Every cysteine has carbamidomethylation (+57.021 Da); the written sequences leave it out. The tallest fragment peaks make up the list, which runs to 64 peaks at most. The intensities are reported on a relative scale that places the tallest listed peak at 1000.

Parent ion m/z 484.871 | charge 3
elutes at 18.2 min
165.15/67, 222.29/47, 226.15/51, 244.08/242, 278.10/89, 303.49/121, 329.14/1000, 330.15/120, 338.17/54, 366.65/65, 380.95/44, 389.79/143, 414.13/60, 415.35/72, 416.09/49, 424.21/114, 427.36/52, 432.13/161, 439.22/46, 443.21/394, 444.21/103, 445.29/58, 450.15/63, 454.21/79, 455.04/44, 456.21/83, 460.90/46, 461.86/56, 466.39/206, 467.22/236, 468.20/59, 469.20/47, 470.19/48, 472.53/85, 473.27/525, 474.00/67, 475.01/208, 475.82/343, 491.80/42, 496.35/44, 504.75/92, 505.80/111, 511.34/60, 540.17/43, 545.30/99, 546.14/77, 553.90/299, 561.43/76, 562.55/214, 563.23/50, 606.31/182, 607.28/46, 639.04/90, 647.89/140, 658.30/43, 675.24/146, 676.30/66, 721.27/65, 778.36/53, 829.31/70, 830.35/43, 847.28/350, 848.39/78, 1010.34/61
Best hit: ASGSENEGDYNPGR 99%
Modified residues: none; Elemental formula: C57H85N19O26; Share of listed intensity explained: 53%; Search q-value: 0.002; From protein: DNA topoisomerase 2-beta (TOP2B, Q02880); Species: Homo sapiens; Residues whose order the peaks leave open: A1-S2, G3-E5, P12-R14
Interpreted peaks:
165.15/67 = y3^2, 222.29/47 = unknown, 226.15/51 = unknown, 244.08/242 = unknown, 278.10/89 = unknown, 303.49/121 = unknown, 329.14/1000 = y3, 330.15/120 = unknown, 338.17/54 = b7^2, 366.65/65 = b8^2, 380.95/44 = unknown, 389.79/143 = y7^2, 414.13/60 = b5-H2O, 415.35/72 = unknown, 416.09/49 = unknown, 424.21/114 = b9^2, 427.36/52 = unknown, 432.13/161 = b5, 439.22/46 = unknown, 443.21/394 = y4, 444.21/103 = y4 13C, 445.29/58 = unknown, 450.15/63 = unknown, 454.21/79 = y8^2, 455.04/44 = unknown, 456.21/83 = unknown, 460.90/46 = unknown, 461.86/56 = unknown, 466.39/206 = unknown, 467.22/236 = unknown, 468.20/59 = unknown, 469.20/47 = unknown, 470.19/48 = unknown, 472.53/85 = unknown, 473.27/525 = unknown, 474.00/67 = unknown, 475.01/208 = unknown, 475.82/343 = unknown, 491.80/42 = unknown, 496.35/44 = unknown, 504.75/92 = unknown, 505.80/111 = b10^2, 511.34/60 = y9^2, 540.17/43 = unknown, 545.30/99 = unknown, 546.14/77 = unknown, 553.90/299 = b11-H2O^2, 561.43/76 = unknown, 562.55/214 = b11^2, 563.23/50 = unknown, 606.31/182 = y5, 607.28/46 = y5 13C, 639.04/90 = unknown, 647.89/140 = y12^2, 658.30/43 = unknown, 675.24/146 = b7, 676.30/66 = b7 13C, 721.27/65 = y6, 778.36/53 = y7, 829.31/70 = b9-H2O, 830.35/43 = b9-H2O 13C, 847.28/350 = b9, 848.39/78 = b9 13C, 1010.34/61 = b10

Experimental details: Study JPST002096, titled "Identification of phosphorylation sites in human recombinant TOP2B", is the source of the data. Species: Homo sapiens. The study asks how ERK1 and ERK2 regulate TOP2B during immediate early gene transcription. Recombinant deubiquitinated human TOP2B purified from HEK293 cells was phosphorylated in vitro by ERK1 or ERK2 forms, or given kinase storage buffer only, and the TOP2B gel band was analysed to map phosphorylation sites. Sample details: strain: HEK293 (protein source); material: recombinant deubiquitinated TOP2B protein, gel band; treatment: ERK2 kinase; method: nano C18 LC-MS/MS, LTQ-Orbitrap Velos Pro, CID top-10. For digestion, trypsin was used. Dissociation method: CID. Fragments were measured at unit resolution, so match them within 0.5 m/z.